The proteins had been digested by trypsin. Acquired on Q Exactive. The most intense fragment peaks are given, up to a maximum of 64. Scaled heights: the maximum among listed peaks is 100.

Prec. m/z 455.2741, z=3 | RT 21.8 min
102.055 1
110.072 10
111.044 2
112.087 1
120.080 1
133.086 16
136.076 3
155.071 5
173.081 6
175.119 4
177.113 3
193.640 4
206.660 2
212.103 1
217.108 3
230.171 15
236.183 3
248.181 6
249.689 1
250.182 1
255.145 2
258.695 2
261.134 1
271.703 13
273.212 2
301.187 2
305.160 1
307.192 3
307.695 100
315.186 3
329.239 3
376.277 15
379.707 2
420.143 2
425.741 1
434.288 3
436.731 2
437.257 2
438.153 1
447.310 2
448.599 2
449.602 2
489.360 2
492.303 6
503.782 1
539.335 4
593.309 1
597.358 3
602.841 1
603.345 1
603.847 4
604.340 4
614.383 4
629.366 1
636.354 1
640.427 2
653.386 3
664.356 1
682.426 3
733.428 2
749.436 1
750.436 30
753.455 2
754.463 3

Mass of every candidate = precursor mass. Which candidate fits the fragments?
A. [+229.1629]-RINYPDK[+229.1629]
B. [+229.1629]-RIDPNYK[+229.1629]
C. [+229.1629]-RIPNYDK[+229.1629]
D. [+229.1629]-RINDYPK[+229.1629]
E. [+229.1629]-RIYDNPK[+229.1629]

The answer is [+229.1629]-RIDPNYK[+229.1629], option B.

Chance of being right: 98%
Fragment matches: immonium R-NH3 112.087, immonium Y 136.076, b1++ 193.640, int PN 212.103, cleaved tag 230.171, b2++ 250.182, b3++ 307.695, y1+ 376.277, precursor-NH3+++ 449.602, y2+ 539.335, b3-NH3+ 597.358, b3+ 614.383, y3-NH3+ 636.354, y3+ 653.386, y4+ 750.436